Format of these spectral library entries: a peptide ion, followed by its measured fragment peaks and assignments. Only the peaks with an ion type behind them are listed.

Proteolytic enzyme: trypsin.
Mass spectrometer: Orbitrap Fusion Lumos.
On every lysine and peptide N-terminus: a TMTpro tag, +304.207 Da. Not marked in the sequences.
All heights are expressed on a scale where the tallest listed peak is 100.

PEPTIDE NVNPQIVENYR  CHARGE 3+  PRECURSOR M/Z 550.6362
175.119 9 y1
226.118 42 int. PQ
305.214 6 whole tag
321.155 6 y2-NH3
339.203 6 int. PQI
391.262 10 a1
419.256 94 b1
435.196 7 y3-NH3
452.224 19 y3
490.329 19 a2
501.255 7 y8-NH3^2
518.324 63 b2
581.266 29 y4
604.373 14 a3
632.367 100 b3
680.334 76 y5
793.417 71 y6
857.478 5 b5
904.451 20 y7-NH3
921.477 20 y7
1018.528 21 y8
ID confidence: almost certain